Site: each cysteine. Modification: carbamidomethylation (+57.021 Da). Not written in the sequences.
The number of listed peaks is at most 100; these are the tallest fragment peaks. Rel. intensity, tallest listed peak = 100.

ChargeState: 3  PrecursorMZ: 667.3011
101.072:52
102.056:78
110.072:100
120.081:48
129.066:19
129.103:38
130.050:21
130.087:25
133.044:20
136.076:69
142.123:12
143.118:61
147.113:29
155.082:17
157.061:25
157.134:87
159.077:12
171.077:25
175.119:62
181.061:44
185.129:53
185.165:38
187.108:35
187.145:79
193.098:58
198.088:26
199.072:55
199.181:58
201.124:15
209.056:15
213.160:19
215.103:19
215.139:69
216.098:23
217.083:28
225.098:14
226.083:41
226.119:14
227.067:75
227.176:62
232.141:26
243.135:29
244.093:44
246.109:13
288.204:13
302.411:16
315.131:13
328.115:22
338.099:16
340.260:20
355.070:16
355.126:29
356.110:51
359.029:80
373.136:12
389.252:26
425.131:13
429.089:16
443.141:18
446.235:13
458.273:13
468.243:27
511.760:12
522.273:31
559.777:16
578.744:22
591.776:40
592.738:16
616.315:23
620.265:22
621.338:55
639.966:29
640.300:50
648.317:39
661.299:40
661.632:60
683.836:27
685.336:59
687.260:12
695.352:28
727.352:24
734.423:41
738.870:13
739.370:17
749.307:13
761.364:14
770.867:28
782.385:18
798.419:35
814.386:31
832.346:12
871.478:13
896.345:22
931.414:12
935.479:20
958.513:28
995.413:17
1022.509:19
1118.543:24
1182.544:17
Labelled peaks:
mz,ion
175.119,y1
288.204,y2
522.273,y4
685.336,y5
798.419,y6
935.479,y7
468.243,y7(2+)
1022.509,y8
511.760,y8(2+)
1182.544,y9
591.776,y9(2+)
648.317,y10(2+)
683.836,y11(2+)
727.352,y12(2+)
770.867,y13(2+)
814.386,y14(2+)
244.093,b2
373.136,b3
458.273,y4-64
621.338,y5-64
734.423,y6-64
871.478,y7-64
958.513,y8-64
1118.543,y9-64
559.777,y9-64(2+)
616.315,y10-64(2+)
695.352,y12-64(2+)
738.870,y13-64(2+)
782.385,y14-64(2+)
226.083,b2-18
227.067,b2-17
355.126,b3-18
356.110,b3-17
443.141,b4-17
687.260,b7-18
592.738,b11-18(2+)
101.072,a1
216.098,a2
661.299,precursor-18(3+)
661.632,precursor-17(3+)
246.109,internal-SSA
102.056,imm(E)
110.072,imm(H)
133.044,imm(C(cam))
136.076,imm(Y)
739.370,y13-64(2+)+i
Call: QDESSSALCSHLYSM[Oxidation]IR
Chance of being right: 99%
Modified residues: oxidation on M15 | Chemical formula: C81H130N24O31S2 | Theoretical neutral mass: 1998.8775 Da | Precursor mass error: +2.0 ppm | Matched intensity: 48% | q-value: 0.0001 | Source protein: Nipped-B-like protein (NIPBL, Q6KC79) | Location: 2384-2400

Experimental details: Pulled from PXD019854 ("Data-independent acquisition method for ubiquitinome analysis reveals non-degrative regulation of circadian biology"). Sampled organism(s): Homo sapiens. Sample conditions: strain: U2OS; material: cells; treatment: MG132 (proteasome inhibitor); dose: 10 µM; time: 4 h; medium: DMEM with 10% fetal bovine serum; extract: diGly (K-ε-GG) antibody enrichment; fraction: pool P2. Proteolysis: trypsin. Acquisition details: instrument Q Exactive, fragmentation HCD.